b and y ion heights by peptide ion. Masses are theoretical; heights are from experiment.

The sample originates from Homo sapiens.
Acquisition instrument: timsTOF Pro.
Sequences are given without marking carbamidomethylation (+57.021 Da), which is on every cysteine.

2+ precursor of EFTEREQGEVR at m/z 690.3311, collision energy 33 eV
- 274.19 100 "y(2)"
- 460.25 36 "y(4)"
- 588.31 45 "y(5)"
- 663.31 38 "b(5)"
- 717.35 87 "y(6)"
- 792.35 95 "b(6)"
- 1106.47 96 "b(9)"
- 1205.54 16 "b(10)"

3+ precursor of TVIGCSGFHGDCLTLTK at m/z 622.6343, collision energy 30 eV
- 248.16 37 "y(2)"
- 314.21 75 "b(3)"
- 462.29 100 "y(4)"
- 522.76 53 "y(9)²⁺"
- 575.38 9 "y(5)"
- 624.81 39 "y(11)²⁺"
- 668.32 44 "y(12)²⁺"
- 735.41 54 "y(6)"
- 748.34 76 "y(13)²⁺"
- 776.85 51 "y(14)²⁺"
- 833.39 65 "y(15)²⁺"
- 850.43 9 "y(7)"
- 882.92 36 "y(16)²⁺"
- 907.46 39 "y(8)"
- 1044.51 54 "y(9)"
- 1248.60 9 "y(11)"
- 1552.69 10 "y(14)"
- 1618.74 9 "b(15)"

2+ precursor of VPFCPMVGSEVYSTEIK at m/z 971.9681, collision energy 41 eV
- 260.20 39 "y(2)"
- 490.29 28 "y(4)"
- 504.23 100 "b(4)"
- 732.32 38 "b(6)"
- 740.38 42 "y(6)"
- 831.39 39 "b(7)"
- 975.44 43 "b(9)"
- 1055.53 45 "y(9)"
- 1104.49 33 "b(10)"
- 1112.55 30 "y(10)"
- 1203.55 7 "b(11)"
- 1211.62 22 "y(11)"
- 1342.66 34 "y(12)"
- 1366.62 8 "b(12)"
- 1439.71 19 "y(13)"
- 1599.74 8 "y(14)"
- 1683.74 19 "b(15)"

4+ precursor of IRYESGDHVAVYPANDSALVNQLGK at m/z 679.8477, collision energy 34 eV
- 386.24 42 "y(7)²⁺"
- 445.28 19 "y(4)"
- 479.72 100 "b(8)²⁺"
- 529.26 82 "b(9)²⁺"
- 559.32 52 "y(5)"
- 564.78 86 "b(10)²⁺"
- 614.31 33 "b(11)²⁺"
- 658.39 42 "y(6)"
- 695.84 73 "b(12)²⁺"
- 771.47 57 "y(7)"
- 779.89 47 "b(14)²⁺"
- 821.38 57 "b(7)"
- 842.51 21 "y(8)"
- 894.42 24 "b(16)²⁺"
- 929.54 47 "y(9)"
- 1030.00 42 "b(19)²⁺"
- 1044.57 54 "y(10)"
- 1227.61 19 "b(11)"
- 1229.65 37 "y(12)"

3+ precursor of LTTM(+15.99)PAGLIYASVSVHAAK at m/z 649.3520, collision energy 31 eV
- 215.14 100 "b(2)"
- 356.21 45 "y(7)²⁺"
- 426.25 49 "y(4)"
- 560.27 31 "b(5)"
- 573.32 58 "y(11)²⁺"
- 693.89 94 "y(14)²⁺"
- 711.41 79 "y(7)"
- 801.42 90 "b(8)"
- 914.50 94 "b(9)"
- 1032.55 44 "y(10)"

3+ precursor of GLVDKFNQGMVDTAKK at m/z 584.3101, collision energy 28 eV
- 270.18 67 "b(3)"
- 346.24 89 "y(3)"
- 447.29 67 "y(4)"
- 513.30 35 "b(5)"
- 562.32 80 "y(5)"
- 661.39 100 "y(6)"
- 741.37 89 "y(13)²⁺"
- 774.41 13 "b(7)"
- 790.91 57 "y(14)²⁺"
- 792.43 70 "y(7)"
- 802.91 63 "b(15)²⁺"
- 849.45 65 "y(8)"
- 959.49 30 "b(9)"
- 1238.62 11 "y(11)"

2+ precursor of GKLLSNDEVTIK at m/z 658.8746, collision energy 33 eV
- 299.21 59 "b(3)"
- 361.24 26 "y(3)"
- 412.29 14 "b(4)"
- 460.31 59 "y(4)"
- 499.32 14 "b(5)"
- 589.36 69 "y(5)"
- 818.43 70 "y(7)"
- 857.44 27 "b(8)"
- 905.46 55 "y(8)"
- 1018.54 100 "y(9)"
- 1057.55 14 "b(10)"
- 1131.63 63 "y(10)"
- 1170.64 15 "b(11)"

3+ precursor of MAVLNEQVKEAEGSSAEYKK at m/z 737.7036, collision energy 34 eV
- 203.08 62 "b(2)"
- 302.15 54 "b(3)"
- 438.27 46 "y(3)"
- 535.26 71 "y(10)²⁺"
- 567.31 21 "y(4)"
- 638.35 51 "y(5)"
- 658.32 67 "b(6)"
- 663.83 34 "y(12)²⁺"
- 725.38 43 "y(6)"
- 812.41 45 "y(7)"
- 869.44 61 "y(8)"
- 885.45 47 "b(8)"
- 898.94 45 "y(16)²⁺"
- 955.48 89 "y(17)²⁺"
- 998.48 100 "y(9)"
- 1005.01 64 "y(18)²⁺"
- 1040.53 55 "y(19)²⁺"
- 1198.56 26 "y(11)"
- 1213.62 49 "b(11)"
- 1326.65 13 "y(12)"
- 1399.69 13 "b(13)"
- 1425.72 56 "y(13)"

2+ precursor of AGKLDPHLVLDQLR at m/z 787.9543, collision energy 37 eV
- 257.16 71 "b(3)"
- 370.24 100 "b(4)"
- 416.26 91 "y(3)"
- 485.27 57 "b(5)"
- 531.29 42 "y(4)"
- 644.37 59 "y(5)"
- 719.38 78 "b(7)"
- 743.44 81 "y(6)"
- 856.53 39 "y(7)"
- 931.54 32 "b(9)"
- 993.58 44 "y(8)"
- 1044.62 38 "b(10)"
- 1090.64 62 "y(9)"
- 1159.65 86 "b(11)"
- 1205.66 73 "y(10)"
- 1287.71 23 "b(12)"
- 1318.75 13 "y(11)"